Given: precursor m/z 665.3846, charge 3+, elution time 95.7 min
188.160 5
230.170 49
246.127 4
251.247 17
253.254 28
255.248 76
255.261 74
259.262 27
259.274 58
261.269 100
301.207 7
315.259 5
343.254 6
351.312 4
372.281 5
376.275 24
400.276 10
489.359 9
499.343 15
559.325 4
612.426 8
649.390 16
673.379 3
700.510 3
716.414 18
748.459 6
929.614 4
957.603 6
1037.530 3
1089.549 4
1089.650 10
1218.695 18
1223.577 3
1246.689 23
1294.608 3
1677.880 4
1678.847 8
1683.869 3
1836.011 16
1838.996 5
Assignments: y1 at 376.275, y2 at 489.359, y3 at 649.390, y4 at 748.459, y6 at 1037.530, b1 at 343.254, b2 at 700.510, b5 at 957.603, b6^2 at 559.325, b7 at 1246.689, b8^2 at 673.379, a1 at 315.259, a5 at 929.614, a7 at 1218.695, whole tag at 230.170
Candidate peptides:
  [TMT6plex]-LK[TMT6plex]AGEC[Carbamidomethyl]EVC[Carbamidomethyl]IK[TMT6plex] (almost certain)
Calculated monoisotopic mass: 1993.1309 Da
Cleavages seen: 8 of 10
Organism: Mytilus galloprovincialis
Termini: one end was not made by the enzyme

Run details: This one is from Mytilus galloprovincialis. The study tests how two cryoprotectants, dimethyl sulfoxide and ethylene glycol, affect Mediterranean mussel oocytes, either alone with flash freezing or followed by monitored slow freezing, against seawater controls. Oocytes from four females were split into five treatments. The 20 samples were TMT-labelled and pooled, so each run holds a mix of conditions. Experimental condition: material: oocytes; multiplexed conditions: seawater control, DMSO 1.5 M, ethylene glycol 1.5 M, each cryoprotectant with flash freezing or monitored slow freezing; fraction: 5. For digestion, trypsin was used. Spectrometer: LTQ Orbitrap Elite.